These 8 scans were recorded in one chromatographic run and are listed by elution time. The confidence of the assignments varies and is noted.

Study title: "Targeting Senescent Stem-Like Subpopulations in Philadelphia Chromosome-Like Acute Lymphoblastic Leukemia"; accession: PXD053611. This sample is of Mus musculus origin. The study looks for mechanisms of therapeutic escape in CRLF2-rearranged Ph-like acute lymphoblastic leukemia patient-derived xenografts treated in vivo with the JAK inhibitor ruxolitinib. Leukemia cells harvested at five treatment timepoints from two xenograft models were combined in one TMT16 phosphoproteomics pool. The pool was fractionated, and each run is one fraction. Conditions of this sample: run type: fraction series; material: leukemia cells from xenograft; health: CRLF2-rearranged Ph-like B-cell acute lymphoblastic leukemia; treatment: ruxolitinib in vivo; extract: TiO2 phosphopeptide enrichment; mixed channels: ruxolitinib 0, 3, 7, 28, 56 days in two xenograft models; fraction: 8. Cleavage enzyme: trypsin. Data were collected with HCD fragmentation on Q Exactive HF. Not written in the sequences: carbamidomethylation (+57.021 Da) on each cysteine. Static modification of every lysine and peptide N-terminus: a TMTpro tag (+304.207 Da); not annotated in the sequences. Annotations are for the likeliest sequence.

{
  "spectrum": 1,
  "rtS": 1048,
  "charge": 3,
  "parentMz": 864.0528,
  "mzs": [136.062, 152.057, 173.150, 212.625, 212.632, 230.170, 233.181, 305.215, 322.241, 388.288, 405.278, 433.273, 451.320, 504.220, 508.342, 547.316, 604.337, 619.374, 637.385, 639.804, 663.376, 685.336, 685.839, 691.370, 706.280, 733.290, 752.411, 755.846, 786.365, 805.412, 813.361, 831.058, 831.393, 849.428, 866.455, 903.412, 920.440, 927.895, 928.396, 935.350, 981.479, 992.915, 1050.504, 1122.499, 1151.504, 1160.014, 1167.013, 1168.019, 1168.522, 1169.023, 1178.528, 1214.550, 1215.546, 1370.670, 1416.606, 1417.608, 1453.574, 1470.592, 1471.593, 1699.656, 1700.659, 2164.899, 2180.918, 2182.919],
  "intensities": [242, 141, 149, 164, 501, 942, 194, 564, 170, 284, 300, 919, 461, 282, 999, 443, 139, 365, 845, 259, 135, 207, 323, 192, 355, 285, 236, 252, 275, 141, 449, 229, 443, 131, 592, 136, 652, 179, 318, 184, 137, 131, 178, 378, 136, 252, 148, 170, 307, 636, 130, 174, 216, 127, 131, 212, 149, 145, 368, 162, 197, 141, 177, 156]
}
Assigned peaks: 305.215 (cleaved tag), 405.278 (a1), 433.273 (b1), 451.320 (y1), 508.342 (y2), 547.316 (b2), 604.337 (b3), 619.374 (y3-H2O), 637.385 (y3), 639.804 (b9 2+), 663.376 (a4), 685.336 (y9-H3PO4 2+), 685.839 (y9-H3PO4 2+ 13C), 691.370 (b4), 752.411 (y4), 755.846 (b11-H3PO4 2+), 786.365 (y11-H3PO4 2+), 805.412 (b5), 813.361 (b12-H3PO4 2+), 831.058 (precursor-H3PO4 3+), 831.393 (precursor-H3PO4 3+ 13C), 849.428 (y5-NH3), 866.455 (y5), 903.412 (b6-NH3), 920.440 (b6), 927.895 (b14-H3PO4 2+), 928.396 (b14-H3PO4 2+ 13C), 981.479 (y6), 1050.504 (y7-H3PO4), 1122.499 (b8)
Top candidate: QNGSNDSDRYS[Phospho]DNDEGK picked at isotope +1
Probability correct: 99%
Explained intensity: 57%

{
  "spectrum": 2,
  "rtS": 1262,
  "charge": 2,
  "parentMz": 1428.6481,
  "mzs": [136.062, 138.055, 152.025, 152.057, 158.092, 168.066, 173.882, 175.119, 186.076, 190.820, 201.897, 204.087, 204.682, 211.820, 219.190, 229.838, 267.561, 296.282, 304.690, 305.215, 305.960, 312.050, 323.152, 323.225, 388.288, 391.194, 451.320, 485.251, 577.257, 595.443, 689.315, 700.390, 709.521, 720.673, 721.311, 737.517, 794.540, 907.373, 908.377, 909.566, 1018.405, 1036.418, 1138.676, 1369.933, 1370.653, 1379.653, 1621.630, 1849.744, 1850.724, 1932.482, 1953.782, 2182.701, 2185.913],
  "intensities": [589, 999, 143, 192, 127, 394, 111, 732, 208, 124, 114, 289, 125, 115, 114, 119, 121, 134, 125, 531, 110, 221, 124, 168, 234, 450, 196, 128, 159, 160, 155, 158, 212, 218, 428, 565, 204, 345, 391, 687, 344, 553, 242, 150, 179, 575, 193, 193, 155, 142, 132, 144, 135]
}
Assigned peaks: 158.092 (y1-NH3), 175.119 (y1), 305.215 (cleaved tag), 391.194 (y3), 577.257 (y5), 709.521 (a1), 721.311 (y7), 737.517 (b1), 794.540 (b2), 907.373 (y9), 908.377 (y9 13C), 909.566 (b3), 1018.405 (y10-H2O), 1036.418 (y10)
Top candidate: KGDVEGS[Phospho]QSQDEGEGSGESER picked at isotope +1
Probability correct: 35%
Also possible: KGDVEGSQS[Phospho]QDEGEGSGESER picked at isotope +1, 30%; KGDVEGS[Phospho]QSQ[Deamidated]DEGEGSGESER, 10%; KGDVEGS[Phospho]Q[Deamidated]SQDEGEGSGESER, 10%

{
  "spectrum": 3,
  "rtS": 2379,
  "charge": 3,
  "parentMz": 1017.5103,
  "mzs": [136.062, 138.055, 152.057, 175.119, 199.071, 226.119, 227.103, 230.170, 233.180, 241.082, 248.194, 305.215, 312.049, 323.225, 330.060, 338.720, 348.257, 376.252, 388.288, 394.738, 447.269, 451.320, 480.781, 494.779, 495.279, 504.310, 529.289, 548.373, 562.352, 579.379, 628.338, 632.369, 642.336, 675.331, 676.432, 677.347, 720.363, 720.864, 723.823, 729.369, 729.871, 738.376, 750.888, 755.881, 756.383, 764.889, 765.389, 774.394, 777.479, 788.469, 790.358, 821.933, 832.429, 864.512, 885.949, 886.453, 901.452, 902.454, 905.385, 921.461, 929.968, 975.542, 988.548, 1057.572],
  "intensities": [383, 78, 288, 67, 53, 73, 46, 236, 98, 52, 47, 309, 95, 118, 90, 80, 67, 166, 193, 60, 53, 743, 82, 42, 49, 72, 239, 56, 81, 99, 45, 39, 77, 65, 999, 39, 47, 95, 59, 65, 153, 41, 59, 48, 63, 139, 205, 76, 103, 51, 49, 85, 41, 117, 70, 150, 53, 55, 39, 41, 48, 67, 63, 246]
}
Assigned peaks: 226.119 (internal PQ), 227.103 (internal PE), 305.215 (cleaved tag), 338.720 (y3 2+), 348.257 (a1), 376.252 (b1), 394.738 (b4 2+), 451.320 (y1), 494.779 (b6 2+), 495.279 (b6 2+ 13C), 504.310 (b2), 529.289 (b7-H3PO4 2+), 562.352 (y2-NH3), 579.379 (y2), 632.369 (b3), 642.336 (b9-H3PO4 2+), 676.432 (y3), 777.479 (y4), 788.469 (b4), 864.512 (y5), 885.949 (b14-H3PO4 2+), 886.453 (b14-H3PO4 2+ 13C), 975.542 (y6-NH3), 988.548 (b6), 1057.572 (b7-H3PO4)
Top candidate: AQQRAES[Phospho]PETSAVESTQSTPQK picked at isotope +2
Probability correct: 95%
Explained intensity: 53%

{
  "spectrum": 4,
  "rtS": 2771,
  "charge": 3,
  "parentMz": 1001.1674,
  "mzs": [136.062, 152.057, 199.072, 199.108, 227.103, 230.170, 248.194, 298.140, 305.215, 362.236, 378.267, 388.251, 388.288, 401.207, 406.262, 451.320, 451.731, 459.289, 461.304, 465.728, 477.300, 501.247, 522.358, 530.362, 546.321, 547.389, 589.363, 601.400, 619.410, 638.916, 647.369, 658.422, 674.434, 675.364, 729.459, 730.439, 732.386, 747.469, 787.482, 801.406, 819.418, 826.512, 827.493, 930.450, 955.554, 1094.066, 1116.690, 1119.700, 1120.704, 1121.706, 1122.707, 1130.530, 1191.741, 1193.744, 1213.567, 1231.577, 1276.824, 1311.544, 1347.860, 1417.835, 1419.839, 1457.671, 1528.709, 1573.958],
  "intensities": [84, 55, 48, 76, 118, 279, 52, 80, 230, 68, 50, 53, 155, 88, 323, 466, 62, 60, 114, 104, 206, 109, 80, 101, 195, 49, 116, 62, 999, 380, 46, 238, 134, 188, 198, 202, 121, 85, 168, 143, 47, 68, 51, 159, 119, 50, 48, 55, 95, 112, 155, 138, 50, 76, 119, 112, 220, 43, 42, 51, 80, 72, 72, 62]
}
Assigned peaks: 199.108 (internal PE-CO), 227.103 (internal PE), 298.140 (internal PEA), 305.215 (cleaved tag), 378.267 (a1), 406.262 (b1), 451.320 (y1), 459.289 (b2-H2O), 477.300 (b2), 522.358 (y2), 530.362 (internal PK), 546.321 (b3-H3PO4), 601.400 (y3-H2O), 619.410 (y3), 638.916 (y6 2+), 658.422 (internal PKQ), 674.434 (y7 2+), 675.364 (b4-H3PO4), 729.459 (y4-H2O), 730.439 (y4-NH3), 732.386 (b5-H3PO4), 747.469 (y4), 787.482 (y9 2+), 819.418 (b6-H3PO4), 826.512 (internal PKQPA), 827.493 (internal PEAPK), 955.554 (internal PEAPKQ), 1276.824 (y6), 1347.860 (y7), 1573.958 (y9)
Top candidate: TAS[Phospho]EGSEAET[Phospho]PEAPKQPAK picked at isotope +1
Probability correct: 95%
Explained intensity: 63%

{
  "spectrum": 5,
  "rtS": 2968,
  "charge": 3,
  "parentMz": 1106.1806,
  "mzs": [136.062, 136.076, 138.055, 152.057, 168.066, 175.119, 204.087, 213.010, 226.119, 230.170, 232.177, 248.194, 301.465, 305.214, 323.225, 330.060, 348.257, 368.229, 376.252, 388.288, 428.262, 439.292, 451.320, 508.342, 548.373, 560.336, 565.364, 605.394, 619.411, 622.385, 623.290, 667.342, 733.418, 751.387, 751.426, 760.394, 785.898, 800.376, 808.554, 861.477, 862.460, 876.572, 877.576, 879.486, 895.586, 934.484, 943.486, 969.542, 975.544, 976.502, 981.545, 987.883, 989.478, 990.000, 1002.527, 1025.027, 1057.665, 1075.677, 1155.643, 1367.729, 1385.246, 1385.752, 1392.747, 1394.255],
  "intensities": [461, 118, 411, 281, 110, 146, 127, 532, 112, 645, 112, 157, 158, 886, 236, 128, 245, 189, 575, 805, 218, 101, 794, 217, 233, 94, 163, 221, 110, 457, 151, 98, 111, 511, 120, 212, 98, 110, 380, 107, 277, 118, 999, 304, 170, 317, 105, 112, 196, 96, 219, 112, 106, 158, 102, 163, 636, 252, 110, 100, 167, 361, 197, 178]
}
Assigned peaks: 305.214 (cleaved tag), 348.257 (a1), 376.252 (b1), 439.292 (b3-H3PO4 2+), 451.320 (y1), 508.342 (y2), 565.364 (y3), 622.385 (y4), 667.342 (y10-H3PO4 2+), 733.418 (y5-H2O), 751.387 (y12-H3PO4 2+), 751.426 (y5), 800.376 (y12 2+), 808.554 (b2), 861.477 (y6-H2O), 862.460 (y6-NH3), 877.576 (b3-H3PO4), 879.486 (y6), 975.544 (b3), 976.502 (y7-H2O), 1075.677 (b5-H3PO4), 1155.643 (b5-H2O)
Top candidate: AKS[Phospho]PTPS[Phospho]LS[Phospho]PARNS[Phospho]DQEGGGK
Probability correct: 60%
Also possible: AKS[Phospho]PT[Phospho]PSLS[Phospho]PARNS[Phospho]DQEGGGK, 20%; AKSPT[Phospho]PS[Phospho]LS[Phospho]PARNS[Phospho]DQEGGGK, 10%; AKS[Phospho]PT[Phospho]PS[Phospho]LSPARNS[Phospho]DQEGGGK, 5%
The peaks do not settle the modification site.

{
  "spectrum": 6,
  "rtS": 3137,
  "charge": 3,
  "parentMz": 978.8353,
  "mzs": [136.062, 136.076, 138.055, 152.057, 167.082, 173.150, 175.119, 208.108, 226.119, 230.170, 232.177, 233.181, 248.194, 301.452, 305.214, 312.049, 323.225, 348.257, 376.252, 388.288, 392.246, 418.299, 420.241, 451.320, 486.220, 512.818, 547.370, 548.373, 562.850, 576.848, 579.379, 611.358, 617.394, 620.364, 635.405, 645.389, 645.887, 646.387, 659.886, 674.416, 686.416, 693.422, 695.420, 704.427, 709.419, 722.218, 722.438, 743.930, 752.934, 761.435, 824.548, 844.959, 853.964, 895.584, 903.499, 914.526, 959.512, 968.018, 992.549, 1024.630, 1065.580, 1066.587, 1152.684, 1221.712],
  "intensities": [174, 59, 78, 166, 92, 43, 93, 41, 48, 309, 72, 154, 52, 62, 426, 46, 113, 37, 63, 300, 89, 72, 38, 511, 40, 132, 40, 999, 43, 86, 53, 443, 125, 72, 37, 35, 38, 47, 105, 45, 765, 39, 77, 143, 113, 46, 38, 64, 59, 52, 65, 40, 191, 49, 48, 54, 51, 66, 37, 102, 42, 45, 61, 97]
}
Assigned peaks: 305.214 (cleaved tag), 392.246 (b1), 451.320 (y1), 486.220 (internal PVSSD), 512.818 (b4 2+), 548.373 (y2), 576.848 (b5 2+), 611.358 (b6-H3PO4 2+), 617.394 (y3-H3PO4), 659.886 (b7-H3PO4 2+), 704.427 (y4-H3PO4), 709.419 (b8-H3PO4 2+), 752.934 (b9-H3PO4 2+), 824.548 (b2), 853.964 (b11-H3PO4 2+), 895.584 (b3), 903.499 (b12-H3PO4 2+), 968.018 (b13-H3PO4 2+), 1024.630 (b4), 1152.684 (b5), 1221.712 (b6-H3PO4)
Top candidate: SKAEQS[Phospho]PVSSDVEVSS[Phospho]PK picked at isotope +1
Probability correct: 65%
Also possible: SKAEQS[Phospho]PVSSDVEVS[Phospho]SPK picked at isotope +1, 35%
The peaks do not settle the modification site.

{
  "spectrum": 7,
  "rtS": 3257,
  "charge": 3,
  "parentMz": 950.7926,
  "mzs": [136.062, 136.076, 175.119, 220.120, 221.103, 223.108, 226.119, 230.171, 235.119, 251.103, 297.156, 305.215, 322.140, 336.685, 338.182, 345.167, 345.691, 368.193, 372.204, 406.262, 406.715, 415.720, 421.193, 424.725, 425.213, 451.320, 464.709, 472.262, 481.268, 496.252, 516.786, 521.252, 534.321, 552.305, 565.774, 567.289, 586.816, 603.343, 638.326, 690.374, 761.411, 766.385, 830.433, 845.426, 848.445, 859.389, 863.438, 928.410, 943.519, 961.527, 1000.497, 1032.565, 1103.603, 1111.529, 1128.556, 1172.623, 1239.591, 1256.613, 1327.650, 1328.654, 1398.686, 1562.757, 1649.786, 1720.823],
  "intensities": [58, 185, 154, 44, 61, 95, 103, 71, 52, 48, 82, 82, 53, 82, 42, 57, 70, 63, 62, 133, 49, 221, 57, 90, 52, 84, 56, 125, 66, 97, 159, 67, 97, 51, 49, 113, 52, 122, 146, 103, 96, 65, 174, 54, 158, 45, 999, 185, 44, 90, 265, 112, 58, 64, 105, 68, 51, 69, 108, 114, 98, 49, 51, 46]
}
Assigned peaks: 136.076 (imm. Y), 175.119 (y1), 223.108 (internal SY-CO), 226.119 (internal PQ), 235.119 (internal HP), 251.103 (internal SY), 297.156 (internal PQA), 305.215 (cleaved tag), 322.140 (internal ASY), 338.182 (y2), 368.193 (internal PQAA), 406.262 (b1), 425.213 (y3), 496.252 (y4), 534.321 (b2), 567.289 (y5), 603.343 (b3-H3PO4), 638.326 (y6), 690.374 (b4-H3PO4), 761.411 (b5-H3PO4), 766.385 (y7), 845.426 (y8-H2O), 848.445 (b6-H3PO4), 859.389 (b5), 863.438 (y8), 928.410 (b6-H2O), 961.527 (b7-H3PO4), 1000.497 (y9), 1032.565 (b8-H3PO4), 1103.603 (b9-H3PO4), 1111.529 (y10-NH3), 1128.556 (y10), 1239.591 (y11-NH3), 1256.613 (y11), 1327.650 (y12), 1328.654 (y12 13C), 1398.686 (y13)
Top candidate: TQS[Phospho]SASLAASYAAQQHPQAAASYR picked at isotope +1
Probability correct: 75%
Also possible: TQSS[Phospho]ASLAASYAAQQHPQAAASYR picked at isotope +1, 25%
The peaks do not settle the modification site.

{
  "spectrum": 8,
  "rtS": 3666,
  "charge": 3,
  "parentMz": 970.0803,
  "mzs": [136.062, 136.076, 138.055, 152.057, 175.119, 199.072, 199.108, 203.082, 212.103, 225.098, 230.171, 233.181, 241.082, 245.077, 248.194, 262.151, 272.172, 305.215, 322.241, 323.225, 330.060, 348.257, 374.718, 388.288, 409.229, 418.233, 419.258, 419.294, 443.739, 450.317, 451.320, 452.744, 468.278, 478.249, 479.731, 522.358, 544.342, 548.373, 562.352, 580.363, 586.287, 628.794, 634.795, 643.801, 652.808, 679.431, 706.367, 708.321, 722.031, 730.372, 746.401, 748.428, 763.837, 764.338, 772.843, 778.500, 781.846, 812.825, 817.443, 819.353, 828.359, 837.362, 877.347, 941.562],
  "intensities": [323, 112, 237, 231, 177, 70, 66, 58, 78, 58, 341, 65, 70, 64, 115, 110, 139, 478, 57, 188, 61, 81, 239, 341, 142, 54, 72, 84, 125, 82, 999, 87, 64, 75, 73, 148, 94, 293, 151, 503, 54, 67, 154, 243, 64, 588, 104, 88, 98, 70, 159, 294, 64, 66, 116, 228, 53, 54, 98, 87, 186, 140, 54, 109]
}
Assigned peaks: 136.076 (imm. Y), 305.215 (cleaved tag), 374.718 (b4 2+), 409.229 (b5-H3PO4 2+), 451.320 (y1), 452.744 (b6-H3PO4 2+), 562.352 (y2-H2O), 580.363 (y2), 679.431 (y3), 748.428 (b4), 778.500 (y4), 817.443 (b5-H3PO4), 941.562 (y5)
Top candidate: RTADS[Phospho]SS[Phospho]S[Phospho]EDEEEYVVEK
Probability correct: 55%
Also possible: RTADSS[Phospho]S[Phospho]S[Phospho]EDEEEYVVEK, 20%; RTADS[Phospho]S[Phospho]S[Phospho]SEDEEEYVVEK, 10%; RTADS[Phospho]S[Phospho]SS[Phospho]EDEEEYVVEK, 10%
The peaks do not settle the modification site.